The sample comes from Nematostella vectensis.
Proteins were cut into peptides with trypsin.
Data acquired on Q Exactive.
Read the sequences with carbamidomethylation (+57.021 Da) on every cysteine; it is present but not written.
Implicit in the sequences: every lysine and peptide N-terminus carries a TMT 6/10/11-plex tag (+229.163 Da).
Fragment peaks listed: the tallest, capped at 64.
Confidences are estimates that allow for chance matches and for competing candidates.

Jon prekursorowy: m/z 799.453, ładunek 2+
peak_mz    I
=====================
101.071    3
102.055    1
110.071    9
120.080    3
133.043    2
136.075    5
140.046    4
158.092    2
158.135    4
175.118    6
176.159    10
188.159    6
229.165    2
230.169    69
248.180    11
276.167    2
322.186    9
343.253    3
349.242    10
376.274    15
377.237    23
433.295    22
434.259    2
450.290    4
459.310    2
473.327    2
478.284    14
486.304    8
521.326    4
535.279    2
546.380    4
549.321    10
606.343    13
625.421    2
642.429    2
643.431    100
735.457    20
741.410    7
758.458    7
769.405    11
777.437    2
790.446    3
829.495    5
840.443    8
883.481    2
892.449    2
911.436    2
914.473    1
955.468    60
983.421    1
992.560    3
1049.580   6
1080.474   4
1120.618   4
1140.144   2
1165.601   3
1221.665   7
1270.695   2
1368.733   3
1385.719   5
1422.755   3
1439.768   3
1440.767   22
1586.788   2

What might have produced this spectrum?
{"FTAGYADPLGK": "99%"}

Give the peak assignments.
643.431 [y4]; 230.169 [cleaved tag]; 955.468 [b7]; 377.237 [b1]; 433.295 [y2]; 376.274 [y1]; 478.284 [b2]; 606.343 [b4]; 769.405 [b5]; 549.321 [b3]; 349.242 [a1]; 840.443 [b6]; 741.410 [a5]; 1221.665 [y10]; 758.458 [y5]; 1049.580 [y8]; 136.075 [imm. Y]; 829.495 [y6]; 1120.618 [y9]; 546.380 [y3]; 521.326 [a3]; 450.290 [a2]; 120.080 [imm. F]; 1165.601 [b9]; 790.446 [parent-H2O 2+]; 992.560 [y7]; 625.421 [y4-H2O]

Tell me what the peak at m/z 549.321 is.
The peak at m/z 549.321 comes from b3, that is, the first 3 residues (FTA), charge 1+.

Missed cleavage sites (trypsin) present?
There are none.

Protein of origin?
Uncharacterized protein (NEMVEDRAFT_v1g240898, A7RV51), residues 297 to 307.